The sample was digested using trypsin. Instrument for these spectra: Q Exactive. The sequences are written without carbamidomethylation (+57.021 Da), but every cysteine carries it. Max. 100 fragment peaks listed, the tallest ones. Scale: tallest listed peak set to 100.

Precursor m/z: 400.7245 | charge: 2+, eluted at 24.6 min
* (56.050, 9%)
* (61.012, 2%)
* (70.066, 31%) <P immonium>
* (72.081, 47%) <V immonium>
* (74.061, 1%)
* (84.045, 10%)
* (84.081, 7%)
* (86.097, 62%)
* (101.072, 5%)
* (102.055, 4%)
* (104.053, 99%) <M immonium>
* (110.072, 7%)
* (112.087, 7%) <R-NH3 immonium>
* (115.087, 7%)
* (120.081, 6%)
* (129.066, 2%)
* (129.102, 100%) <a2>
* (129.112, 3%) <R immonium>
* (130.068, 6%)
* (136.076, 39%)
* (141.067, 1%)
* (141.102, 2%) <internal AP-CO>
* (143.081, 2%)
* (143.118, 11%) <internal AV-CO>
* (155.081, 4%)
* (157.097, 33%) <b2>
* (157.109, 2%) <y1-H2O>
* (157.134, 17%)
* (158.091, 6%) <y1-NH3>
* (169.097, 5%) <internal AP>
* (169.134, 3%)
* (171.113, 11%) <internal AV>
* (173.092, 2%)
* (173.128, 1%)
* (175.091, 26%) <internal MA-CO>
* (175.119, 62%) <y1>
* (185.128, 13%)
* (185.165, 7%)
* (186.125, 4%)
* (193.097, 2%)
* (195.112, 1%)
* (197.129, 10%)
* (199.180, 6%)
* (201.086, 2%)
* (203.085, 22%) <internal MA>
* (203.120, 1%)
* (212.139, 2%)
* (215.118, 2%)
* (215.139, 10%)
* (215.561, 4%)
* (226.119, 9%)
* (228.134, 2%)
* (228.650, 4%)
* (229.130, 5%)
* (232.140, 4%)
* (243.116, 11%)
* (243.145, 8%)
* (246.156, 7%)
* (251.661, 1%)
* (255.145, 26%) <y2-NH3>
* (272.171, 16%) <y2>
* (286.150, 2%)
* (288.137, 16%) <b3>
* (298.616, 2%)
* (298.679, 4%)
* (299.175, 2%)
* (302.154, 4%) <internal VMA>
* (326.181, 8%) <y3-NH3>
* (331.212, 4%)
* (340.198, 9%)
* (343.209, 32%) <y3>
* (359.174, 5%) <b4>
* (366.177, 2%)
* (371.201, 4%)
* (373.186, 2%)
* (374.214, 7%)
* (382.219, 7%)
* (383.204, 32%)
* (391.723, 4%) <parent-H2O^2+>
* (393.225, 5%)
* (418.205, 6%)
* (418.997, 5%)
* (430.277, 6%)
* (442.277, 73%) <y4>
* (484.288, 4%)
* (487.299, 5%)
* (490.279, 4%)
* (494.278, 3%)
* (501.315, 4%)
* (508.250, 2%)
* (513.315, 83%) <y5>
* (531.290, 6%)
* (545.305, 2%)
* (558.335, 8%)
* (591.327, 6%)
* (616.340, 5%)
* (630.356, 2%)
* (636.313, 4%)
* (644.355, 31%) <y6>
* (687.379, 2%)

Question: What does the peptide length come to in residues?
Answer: The peptide has 8 residues.

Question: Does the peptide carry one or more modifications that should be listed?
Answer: None to report.

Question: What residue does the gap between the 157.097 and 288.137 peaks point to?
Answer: The two peaks differ by 131.040; this matches methionine (M), residue mass 131.040.

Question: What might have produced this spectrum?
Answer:
* GVMAVAPR | near certain
Further peaks fit a co-eluting peptide: VRDLQPYVGR, 3+, precursor 401.56. Ions: 232.140: y2, 331.212: y3, 371.201: b3, 484.288: b4, 591.327: y5